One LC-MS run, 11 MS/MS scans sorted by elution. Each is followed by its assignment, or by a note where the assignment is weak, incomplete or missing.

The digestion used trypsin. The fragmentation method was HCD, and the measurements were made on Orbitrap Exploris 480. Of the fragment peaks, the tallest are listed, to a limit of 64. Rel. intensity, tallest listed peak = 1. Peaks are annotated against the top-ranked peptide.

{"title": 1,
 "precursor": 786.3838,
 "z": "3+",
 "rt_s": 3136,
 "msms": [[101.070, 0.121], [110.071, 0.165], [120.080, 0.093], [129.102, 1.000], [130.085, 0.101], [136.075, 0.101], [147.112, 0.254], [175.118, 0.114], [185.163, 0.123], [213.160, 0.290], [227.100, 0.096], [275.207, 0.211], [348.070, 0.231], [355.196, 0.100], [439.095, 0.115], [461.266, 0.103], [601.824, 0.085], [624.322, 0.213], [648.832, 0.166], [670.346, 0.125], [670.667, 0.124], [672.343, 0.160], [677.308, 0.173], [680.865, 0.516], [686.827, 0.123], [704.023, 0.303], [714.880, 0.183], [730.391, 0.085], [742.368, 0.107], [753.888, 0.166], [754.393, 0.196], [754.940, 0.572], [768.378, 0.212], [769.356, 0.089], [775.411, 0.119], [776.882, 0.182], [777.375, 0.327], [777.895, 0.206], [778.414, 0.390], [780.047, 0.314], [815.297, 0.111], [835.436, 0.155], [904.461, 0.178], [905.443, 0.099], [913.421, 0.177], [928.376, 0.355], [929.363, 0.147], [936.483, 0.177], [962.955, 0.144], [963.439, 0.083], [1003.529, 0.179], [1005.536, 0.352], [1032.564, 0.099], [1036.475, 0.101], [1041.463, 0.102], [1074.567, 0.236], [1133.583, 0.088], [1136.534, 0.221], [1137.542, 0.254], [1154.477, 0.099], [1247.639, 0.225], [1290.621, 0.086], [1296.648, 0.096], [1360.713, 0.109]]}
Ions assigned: H immonium = 110.07; y(1)-H2O = 129.10; y(1)-NH3 = 130.09; y(1) = 147.11; y(2) = 275.21; PEK internal = 355.20; y(17)+++ = 670.35; b(12)++ = 677.31; y(18)+++ = 704.02; y(12)++ = 714.88; y(19)+++ = 742.37; y(6) = 775.41; precursor-H2O+++ = 780.05; b(7) = 815.30; y(7) = 904.46; b(8) = 928.38; y(16)++ = 936.48; y(8) = 1003.53; b(18)++ = 1041.46; y(9) = 1074.57; b(10) = 1154.48
Possible peptides: {"MDTHDTNLPEKAVELEEEKK isolated at M+1": 0.99}

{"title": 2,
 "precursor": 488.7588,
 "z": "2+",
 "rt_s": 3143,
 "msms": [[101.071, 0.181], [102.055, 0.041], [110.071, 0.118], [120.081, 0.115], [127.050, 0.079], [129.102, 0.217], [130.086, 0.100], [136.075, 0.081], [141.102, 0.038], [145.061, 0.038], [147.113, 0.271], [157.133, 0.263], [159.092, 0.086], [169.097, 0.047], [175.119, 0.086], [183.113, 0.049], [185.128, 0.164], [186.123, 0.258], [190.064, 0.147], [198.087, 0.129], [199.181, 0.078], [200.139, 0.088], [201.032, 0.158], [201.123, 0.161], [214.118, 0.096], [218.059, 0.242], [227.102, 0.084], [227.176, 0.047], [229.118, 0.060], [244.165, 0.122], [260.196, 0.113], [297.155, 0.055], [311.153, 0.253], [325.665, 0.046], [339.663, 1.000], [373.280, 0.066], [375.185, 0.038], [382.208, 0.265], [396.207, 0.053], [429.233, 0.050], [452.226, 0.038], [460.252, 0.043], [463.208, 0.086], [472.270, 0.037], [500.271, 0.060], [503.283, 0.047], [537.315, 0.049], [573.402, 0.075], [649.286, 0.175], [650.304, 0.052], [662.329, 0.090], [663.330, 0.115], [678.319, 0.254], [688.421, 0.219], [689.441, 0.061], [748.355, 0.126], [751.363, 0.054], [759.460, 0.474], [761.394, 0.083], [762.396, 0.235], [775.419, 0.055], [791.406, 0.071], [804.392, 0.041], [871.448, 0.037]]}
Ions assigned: y(1)-H2O = 129.10; y(1)-NH3 = 130.09; y(1) = 147.11; a(2) = 190.06; b(2) = 218.06; y(2) = 260.20; y(3) = 373.28; N(+0.98)SIL internal = 429.23; y(8)++ = 460.25; y(5) = 573.40; y(6) = 688.42; y(7) = 759.46
Possible peptides: {"GC(+57.02)AN(+0.98)SILIK": 0.99}
Error: -2.9 ppm

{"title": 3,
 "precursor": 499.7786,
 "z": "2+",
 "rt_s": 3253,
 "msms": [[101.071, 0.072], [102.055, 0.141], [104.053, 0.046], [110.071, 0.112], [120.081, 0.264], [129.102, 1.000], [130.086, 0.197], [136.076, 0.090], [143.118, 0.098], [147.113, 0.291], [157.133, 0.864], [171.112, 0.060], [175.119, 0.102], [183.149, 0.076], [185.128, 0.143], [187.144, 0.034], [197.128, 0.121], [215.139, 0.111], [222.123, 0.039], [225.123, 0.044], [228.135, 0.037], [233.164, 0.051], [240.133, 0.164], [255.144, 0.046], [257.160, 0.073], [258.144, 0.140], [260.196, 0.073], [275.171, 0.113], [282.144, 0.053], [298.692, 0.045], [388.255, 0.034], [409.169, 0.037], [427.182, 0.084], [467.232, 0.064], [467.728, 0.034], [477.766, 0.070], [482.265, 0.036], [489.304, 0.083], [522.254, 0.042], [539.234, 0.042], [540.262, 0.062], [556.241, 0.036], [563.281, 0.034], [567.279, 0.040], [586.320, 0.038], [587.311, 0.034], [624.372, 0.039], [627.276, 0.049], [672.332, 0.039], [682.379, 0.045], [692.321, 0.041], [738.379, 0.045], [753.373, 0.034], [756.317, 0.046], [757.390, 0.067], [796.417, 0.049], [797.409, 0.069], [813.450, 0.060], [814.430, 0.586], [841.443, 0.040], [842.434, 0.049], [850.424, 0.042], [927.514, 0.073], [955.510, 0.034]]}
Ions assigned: Q immonium = 101.07; y(1)-H2O = 129.10; y(1)-NH3 = 130.09; y(1) = 147.11; a(2) = 157.13; b(2) = 185.13; TI-CO internal = 187.14; TI-H2O internal = 197.13; TI internal = 215.14; y(2)-H2O = 257.16; y(2)-NH3 = 258.14; y(2) = 275.17; b(3) = 282.14; y(3) = 388.26; N(-17.03)LDT internal = 427.18; y(4) = 489.30; y(5)-H2O = 586.32; y(7)-H2O = 796.42; y(7)-NH3 = 797.41; y(7) = 814.43; y(8) = 927.51
Possible peptides: {"AIN(-17.03)LDTIQK": 0.75}

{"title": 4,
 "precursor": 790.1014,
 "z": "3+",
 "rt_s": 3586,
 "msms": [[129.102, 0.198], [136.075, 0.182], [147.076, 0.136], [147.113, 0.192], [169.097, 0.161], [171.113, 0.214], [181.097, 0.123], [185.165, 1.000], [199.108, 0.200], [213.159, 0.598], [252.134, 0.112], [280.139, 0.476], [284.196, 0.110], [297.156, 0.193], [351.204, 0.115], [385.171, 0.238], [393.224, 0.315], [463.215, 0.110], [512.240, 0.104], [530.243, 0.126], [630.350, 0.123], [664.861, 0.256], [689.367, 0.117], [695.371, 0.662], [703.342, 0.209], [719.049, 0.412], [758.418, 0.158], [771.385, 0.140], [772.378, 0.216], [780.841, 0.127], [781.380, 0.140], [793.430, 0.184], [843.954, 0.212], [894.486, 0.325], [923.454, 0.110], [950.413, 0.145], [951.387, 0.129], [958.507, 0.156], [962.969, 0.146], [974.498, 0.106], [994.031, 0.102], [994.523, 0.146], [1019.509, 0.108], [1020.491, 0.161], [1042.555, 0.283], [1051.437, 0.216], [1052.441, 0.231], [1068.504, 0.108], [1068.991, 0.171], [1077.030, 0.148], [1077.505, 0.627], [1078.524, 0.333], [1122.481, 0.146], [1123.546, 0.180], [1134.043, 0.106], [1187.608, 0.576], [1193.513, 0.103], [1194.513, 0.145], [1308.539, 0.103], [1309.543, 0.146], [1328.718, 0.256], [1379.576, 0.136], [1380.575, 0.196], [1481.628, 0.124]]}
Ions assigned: y(1) = 147.08; a(2) = 185.17; b(2) = 213.16; b(3) = 284.20; PAQ internal = 297.16; y(13)++ = 664.86; y(21)+++ = 695.37; y(22)+++ = 719.05; y(16)++ = 793.43; y(17)++ = 843.95; y(18)++ = 894.49; y(19)++ = 958.51; y(20)++ = 994.03; y(10) = 1019.51; y(21)++ = 1042.56; y(13) = 1328.72
Possible peptides: {"IVAPAQTTGSIPIVESANKKGSAQ isolated at M+1": 0.90}

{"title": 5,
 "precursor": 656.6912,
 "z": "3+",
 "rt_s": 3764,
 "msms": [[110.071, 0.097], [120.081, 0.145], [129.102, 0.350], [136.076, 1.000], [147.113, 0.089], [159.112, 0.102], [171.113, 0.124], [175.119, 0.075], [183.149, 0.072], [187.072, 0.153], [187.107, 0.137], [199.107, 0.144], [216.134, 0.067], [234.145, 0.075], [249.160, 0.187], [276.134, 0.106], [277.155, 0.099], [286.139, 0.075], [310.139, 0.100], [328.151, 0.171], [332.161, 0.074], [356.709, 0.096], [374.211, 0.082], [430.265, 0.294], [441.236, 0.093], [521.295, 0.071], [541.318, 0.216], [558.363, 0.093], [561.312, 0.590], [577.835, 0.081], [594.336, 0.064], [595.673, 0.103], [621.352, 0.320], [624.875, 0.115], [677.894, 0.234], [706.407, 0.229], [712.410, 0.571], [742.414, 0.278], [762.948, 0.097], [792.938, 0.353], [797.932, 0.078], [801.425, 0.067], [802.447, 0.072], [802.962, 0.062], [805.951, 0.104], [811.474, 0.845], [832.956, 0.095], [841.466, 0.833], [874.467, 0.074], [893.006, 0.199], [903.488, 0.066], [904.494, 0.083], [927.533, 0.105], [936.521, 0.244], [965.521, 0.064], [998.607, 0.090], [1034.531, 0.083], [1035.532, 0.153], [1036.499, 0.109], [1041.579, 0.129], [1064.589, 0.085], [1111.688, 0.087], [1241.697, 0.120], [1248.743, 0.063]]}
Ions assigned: y(1) = 175.12; b(2) = 187.07; b(3) = 286.14; PTE-H2O internal = 310.14; PTE internal = 328.15; y(7)++ = 356.71; y(4) = 374.21; PTEI internal = 441.24; y(10)++ = 521.30; y(16)+++ = 561.31; y(11)++ = 577.84; y(17)+++ = 594.34; y(12)++ = 621.35; y(13)++ = 677.89; y(7) = 712.41; y(14)++ = 742.41; y(15)++ = 792.94; y(16)++ = 841.47; y(9) = 927.53; y(10) = 1041.58; y(12) = 1241.70
Possible peptides: {"ADVPTEISLNSKPQLAGAR isolated at M+1": 0.99}

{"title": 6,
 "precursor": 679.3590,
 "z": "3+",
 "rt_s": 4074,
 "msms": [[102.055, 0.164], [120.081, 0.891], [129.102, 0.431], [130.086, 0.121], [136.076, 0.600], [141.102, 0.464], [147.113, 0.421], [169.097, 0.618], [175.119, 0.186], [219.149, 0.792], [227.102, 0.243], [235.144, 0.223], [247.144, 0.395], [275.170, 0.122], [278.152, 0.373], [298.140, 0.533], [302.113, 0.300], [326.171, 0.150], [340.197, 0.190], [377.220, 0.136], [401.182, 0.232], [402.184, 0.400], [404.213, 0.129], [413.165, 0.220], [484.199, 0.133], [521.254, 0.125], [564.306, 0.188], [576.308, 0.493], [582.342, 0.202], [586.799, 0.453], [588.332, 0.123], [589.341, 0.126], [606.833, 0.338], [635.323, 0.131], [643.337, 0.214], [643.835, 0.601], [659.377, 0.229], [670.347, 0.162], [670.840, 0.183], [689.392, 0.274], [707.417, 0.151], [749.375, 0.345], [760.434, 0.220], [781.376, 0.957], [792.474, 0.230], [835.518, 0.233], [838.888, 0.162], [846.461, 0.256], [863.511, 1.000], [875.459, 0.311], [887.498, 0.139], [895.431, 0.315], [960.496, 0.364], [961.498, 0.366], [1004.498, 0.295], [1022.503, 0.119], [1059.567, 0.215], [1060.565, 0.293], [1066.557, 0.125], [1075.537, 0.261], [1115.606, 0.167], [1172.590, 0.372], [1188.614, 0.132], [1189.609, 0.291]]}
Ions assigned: E immonium = 102.06; y(1) = 175.12; PAE internal = 298.14; b(6)++ = 340.20; PAED internal = 413.17; y(5) = 576.31; b(5) = 582.34; y(11)++ = 586.80; y(13)-NH3++ = 670.35; y(6) = 689.39; y(7) = 760.43; b(7) = 792.47; a(8) = 835.52; b(8) = 863.51; y(8) = 875.46; y(9) = 1004.50; y(10) = 1075.54; y(11) = 1172.59
Possible peptides: {"QSRPLPLAPAEDAISQSVR isolated at M+1": 0.90}

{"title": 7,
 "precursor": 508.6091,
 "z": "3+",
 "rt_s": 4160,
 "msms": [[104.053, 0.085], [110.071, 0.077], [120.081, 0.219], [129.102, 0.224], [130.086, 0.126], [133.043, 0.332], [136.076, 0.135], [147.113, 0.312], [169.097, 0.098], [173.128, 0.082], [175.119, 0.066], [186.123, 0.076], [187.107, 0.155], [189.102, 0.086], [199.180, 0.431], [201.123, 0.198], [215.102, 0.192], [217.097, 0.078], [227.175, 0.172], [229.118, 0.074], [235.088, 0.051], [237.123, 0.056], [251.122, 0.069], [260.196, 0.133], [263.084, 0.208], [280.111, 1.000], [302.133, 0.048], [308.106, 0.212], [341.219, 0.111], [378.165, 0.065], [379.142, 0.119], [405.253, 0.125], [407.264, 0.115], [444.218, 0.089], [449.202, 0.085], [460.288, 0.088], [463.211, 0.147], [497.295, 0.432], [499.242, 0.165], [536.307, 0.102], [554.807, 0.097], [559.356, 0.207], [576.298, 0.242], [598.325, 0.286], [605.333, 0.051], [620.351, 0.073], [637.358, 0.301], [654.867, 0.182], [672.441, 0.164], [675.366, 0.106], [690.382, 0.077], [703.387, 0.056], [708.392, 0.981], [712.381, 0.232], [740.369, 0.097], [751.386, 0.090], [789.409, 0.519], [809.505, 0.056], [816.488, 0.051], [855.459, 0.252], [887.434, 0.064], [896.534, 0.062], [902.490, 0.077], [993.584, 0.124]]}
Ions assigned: H immonium = 110.07; y(1) = 175.12; y(3)-H2O++ = 186.12; a(2) = 187.11; b(2) = 215.10; y(7)++ = 405.25; y(4) = 460.29; y(9)++ = 497.30; y(10)++ = 554.81; y(5) = 559.36; y(11)++ = 598.33; y(12)++ = 654.87; y(6) = 672.44; y(13)++ = 712.38; y(7) = 809.51; y(8) = 896.53; y(9) = 993.58
Possible peptides: {"VDISDPSHIVAITR isolated at M+1": 0.99}

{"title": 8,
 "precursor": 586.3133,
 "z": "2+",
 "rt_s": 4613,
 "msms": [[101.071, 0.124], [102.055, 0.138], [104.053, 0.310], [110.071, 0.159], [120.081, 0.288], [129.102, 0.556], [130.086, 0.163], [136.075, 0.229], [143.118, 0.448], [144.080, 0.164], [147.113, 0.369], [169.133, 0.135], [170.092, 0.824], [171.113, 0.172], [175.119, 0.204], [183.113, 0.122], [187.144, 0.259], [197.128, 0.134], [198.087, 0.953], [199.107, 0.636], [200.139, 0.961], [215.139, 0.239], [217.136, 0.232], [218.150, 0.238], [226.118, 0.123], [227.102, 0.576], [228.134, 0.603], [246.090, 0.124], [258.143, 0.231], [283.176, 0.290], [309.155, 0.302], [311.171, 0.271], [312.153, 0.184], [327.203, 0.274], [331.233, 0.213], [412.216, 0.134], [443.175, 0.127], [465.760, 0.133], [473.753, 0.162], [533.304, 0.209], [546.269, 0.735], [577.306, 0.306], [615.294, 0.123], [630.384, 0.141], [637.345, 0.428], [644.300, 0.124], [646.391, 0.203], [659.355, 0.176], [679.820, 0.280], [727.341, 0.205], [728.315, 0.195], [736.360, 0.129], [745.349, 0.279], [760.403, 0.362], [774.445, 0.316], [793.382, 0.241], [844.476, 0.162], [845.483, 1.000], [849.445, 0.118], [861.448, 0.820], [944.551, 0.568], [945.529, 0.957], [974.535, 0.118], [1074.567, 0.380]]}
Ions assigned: E immonium = 102.06; y(1)-H2O = 129.10; y(1)-NH3 = 130.09; y(1) = 147.11; a(2) = 199.11; y(2)-H2O = 200.14; y(2) = 218.15; b(2) = 227.10; y(3) = 331.23; b(4) = 443.18; precursor-H2O++ = 577.31; y(6) = 630.38; b(7) = 728.32; y(8) = 844.48; y(9) = 945.53; y(10) = 1074.57
Possible peptides: {"PETDVDAILAK": 0.99}
Error: -1.0 ppm

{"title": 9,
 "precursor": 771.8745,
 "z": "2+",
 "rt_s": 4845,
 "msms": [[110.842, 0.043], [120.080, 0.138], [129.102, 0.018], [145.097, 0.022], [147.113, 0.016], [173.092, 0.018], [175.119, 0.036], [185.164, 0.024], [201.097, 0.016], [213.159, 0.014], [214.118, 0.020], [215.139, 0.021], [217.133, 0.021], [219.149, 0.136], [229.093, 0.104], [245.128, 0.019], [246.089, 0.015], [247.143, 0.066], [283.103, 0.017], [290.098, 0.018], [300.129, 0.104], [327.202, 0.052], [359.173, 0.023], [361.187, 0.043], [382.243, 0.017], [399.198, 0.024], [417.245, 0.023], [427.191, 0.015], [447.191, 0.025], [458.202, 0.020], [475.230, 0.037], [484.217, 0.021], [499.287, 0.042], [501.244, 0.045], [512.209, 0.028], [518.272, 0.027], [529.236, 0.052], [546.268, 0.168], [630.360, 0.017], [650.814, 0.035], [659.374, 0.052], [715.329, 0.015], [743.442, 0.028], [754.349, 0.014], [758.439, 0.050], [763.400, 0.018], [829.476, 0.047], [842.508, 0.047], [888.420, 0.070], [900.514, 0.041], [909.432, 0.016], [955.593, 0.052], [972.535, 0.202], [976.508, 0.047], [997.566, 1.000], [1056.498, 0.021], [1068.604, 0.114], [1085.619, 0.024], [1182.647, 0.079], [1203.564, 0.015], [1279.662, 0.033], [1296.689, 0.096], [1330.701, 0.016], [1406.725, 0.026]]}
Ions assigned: F immonium = 120.08; y(1)-H2O = 129.10; y(1) = 147.11; a(2) = 215.14; y(11)++ = 650.81; y(8) = 909.43; y(9) = 1056.50; y(10) = 1203.56
Possible peptides: {"EIPFFGTM(+15.99)QVTEK": 0.30, "LPEWQPDFGPAER isolated at M+1": 0.20}

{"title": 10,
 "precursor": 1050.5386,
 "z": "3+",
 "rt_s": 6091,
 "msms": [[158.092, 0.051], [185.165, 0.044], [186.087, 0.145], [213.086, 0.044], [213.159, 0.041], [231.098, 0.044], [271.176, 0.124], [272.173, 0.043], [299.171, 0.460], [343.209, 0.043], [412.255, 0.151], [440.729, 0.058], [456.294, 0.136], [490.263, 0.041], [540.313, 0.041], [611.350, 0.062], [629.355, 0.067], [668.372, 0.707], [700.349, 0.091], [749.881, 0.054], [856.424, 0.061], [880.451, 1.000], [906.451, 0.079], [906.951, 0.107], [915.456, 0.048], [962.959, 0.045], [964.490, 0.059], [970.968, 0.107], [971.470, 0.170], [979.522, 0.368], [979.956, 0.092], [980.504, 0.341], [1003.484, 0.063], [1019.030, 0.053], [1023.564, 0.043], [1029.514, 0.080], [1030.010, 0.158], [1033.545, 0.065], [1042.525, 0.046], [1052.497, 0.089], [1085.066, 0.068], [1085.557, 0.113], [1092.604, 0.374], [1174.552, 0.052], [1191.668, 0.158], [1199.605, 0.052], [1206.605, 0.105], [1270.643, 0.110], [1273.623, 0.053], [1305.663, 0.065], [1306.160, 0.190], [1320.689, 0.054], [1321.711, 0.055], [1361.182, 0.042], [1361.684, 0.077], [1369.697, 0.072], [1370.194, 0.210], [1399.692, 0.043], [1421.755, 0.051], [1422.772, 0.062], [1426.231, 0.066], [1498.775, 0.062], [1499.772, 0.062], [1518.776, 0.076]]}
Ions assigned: no ion series assigned
Possible peptides: not identified

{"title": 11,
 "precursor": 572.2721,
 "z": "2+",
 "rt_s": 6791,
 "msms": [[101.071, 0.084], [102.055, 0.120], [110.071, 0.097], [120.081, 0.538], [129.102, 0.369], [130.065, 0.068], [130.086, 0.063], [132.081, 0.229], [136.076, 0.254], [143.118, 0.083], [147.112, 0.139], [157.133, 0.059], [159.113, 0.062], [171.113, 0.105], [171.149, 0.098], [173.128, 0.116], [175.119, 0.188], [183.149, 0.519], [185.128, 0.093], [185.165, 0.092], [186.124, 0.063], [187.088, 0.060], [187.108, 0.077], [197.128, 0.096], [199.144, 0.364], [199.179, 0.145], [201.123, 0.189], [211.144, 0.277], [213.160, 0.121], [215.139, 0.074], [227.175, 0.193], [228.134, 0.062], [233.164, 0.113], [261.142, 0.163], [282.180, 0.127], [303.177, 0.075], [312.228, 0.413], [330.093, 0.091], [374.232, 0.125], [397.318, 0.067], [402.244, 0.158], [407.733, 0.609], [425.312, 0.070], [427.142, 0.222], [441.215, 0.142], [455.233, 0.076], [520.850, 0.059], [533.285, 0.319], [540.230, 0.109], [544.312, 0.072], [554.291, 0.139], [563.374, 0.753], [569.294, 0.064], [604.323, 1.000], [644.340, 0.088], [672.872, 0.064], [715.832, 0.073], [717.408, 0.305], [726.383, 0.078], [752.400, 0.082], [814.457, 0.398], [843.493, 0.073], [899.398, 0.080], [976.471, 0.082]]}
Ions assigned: Q immonium = 101.07; y(1) = 175.12; PIA internal = 282.18; y(2) = 303.18; b(2) = 330.09; y(3) = 402.24; y(7)++ = 407.73; b(3) = 427.14; y(4) = 533.29; b(4) = 540.23; y(5) = 604.32; y(6) = 717.41; y(7) = 814.46
Possible peptides: {"C(+39.99)WPIAMVQR": 0.75}